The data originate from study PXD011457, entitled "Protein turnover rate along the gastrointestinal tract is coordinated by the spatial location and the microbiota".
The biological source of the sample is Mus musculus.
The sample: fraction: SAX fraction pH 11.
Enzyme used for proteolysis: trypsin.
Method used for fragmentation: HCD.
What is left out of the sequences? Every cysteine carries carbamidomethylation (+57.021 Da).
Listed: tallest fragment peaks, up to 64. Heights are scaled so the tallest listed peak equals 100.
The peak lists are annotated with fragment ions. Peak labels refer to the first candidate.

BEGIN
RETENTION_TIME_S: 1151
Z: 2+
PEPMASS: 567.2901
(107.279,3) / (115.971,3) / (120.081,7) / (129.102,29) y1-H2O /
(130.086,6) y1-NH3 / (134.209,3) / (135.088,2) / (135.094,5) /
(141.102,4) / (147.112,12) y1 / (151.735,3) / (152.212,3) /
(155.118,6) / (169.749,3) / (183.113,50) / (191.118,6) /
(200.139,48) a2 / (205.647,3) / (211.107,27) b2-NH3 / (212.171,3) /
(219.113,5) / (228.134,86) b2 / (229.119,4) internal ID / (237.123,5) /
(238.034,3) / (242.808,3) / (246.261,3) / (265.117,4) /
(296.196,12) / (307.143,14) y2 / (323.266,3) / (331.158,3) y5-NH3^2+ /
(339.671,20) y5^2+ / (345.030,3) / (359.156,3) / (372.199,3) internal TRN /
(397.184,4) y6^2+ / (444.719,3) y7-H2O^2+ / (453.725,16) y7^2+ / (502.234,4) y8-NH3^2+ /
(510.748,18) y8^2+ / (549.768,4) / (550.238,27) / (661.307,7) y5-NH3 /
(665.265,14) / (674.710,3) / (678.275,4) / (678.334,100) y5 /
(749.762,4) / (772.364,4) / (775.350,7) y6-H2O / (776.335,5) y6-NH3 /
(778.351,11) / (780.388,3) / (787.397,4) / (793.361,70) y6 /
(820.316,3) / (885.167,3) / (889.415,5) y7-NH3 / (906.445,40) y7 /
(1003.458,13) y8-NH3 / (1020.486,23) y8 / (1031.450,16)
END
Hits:
  LNIDTRNCK | almost certain
Modified residues: only the fixed ones; Elemental formula: C45H80N16O16S; Monoisotopic mass: 1132.5659 Da; Intensity explained: 70%; Cleavages seen: 6 of 8; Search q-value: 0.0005; Measured neutral mass: 1132.566 Da; Order taken from the database: T5-N7